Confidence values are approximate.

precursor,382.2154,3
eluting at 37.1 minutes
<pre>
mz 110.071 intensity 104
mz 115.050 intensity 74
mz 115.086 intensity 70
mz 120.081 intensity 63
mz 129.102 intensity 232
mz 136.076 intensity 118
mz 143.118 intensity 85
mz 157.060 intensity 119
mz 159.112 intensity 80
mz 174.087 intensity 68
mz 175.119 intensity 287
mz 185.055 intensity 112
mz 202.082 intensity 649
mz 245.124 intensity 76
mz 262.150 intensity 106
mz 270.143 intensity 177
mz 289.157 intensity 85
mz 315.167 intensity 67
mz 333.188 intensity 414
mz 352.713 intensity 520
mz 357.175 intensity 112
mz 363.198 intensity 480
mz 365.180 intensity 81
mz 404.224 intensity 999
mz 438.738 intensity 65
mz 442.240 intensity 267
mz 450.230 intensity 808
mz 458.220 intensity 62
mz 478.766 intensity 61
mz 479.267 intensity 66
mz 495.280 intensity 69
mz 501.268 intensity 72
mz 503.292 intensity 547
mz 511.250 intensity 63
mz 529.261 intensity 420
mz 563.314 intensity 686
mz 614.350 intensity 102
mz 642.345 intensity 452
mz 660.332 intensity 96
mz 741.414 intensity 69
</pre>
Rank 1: KEAEAIVAASR
Probability: 99%
Other contenders: none close
Mods: none; Error: -0.4 ppm; Share of listed intensity explained: 40%; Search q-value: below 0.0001; Neutral mass: 1143.624 Da; Residues whose order the peaks leave open: K1-E4
Matched peaks:
<pre>
mz 110.071 intensity 104 (?)
mz 115.050 intensity 74 (?)
mz 115.086 intensity 70 (?)
mz 120.081 intensity 63 (?)
mz 129.102 intensity 232 (?)
mz 136.076 intensity 118 (?)
mz 143.118 intensity 85 (?)
mz 157.060 intensity 119 (?)
mz 159.112 intensity 80 (?)
mz 174.087 intensity 68 (?)
mz 175.119 intensity 287 (y1)
mz 185.055 intensity 112 (?)
mz 202.082 intensity 649 (?)
mz 245.124 intensity 76 (y2-NH3)
mz 262.150 intensity 106 (y2)
mz 270.143 intensity 177 (?)
mz 289.157 intensity 85 (?)
mz 315.167 intensity 67 (?)
mz 333.188 intensity 414 (y3)
mz 352.713 intensity 520 (?)
mz 357.175 intensity 112 (?)
mz 363.198 intensity 480 (?)
mz 365.180 intensity 81 (?)
mz 404.224 intensity 999 (y4)
mz 438.738 intensity 65 (?)
mz 442.240 intensity 267 (?)
mz 450.230 intensity 808 (?)
mz 458.220 intensity 62 (b4)
mz 478.766 intensity 61 (?)
mz 479.267 intensity 66 (?)
mz 495.280 intensity 69 (?)
mz 501.268 intensity 72 (a5)
mz 503.292 intensity 547 (y5)
mz 511.250 intensity 63 (b5-H2O)
mz 529.261 intensity 420 (b5)
mz 563.314 intensity 686 (?)
mz 614.350 intensity 102 (a6)
mz 642.345 intensity 452 (b6)
mz 660.332 intensity 96 (?)
mz 741.414 intensity 69 (b7)
</pre>

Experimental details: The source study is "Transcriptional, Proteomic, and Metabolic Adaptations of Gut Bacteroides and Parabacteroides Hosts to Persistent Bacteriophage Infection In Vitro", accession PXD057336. Protein digestion was performed with trypsin. Spectra from Orbitrap Exploris 480, fragmentation method HCD.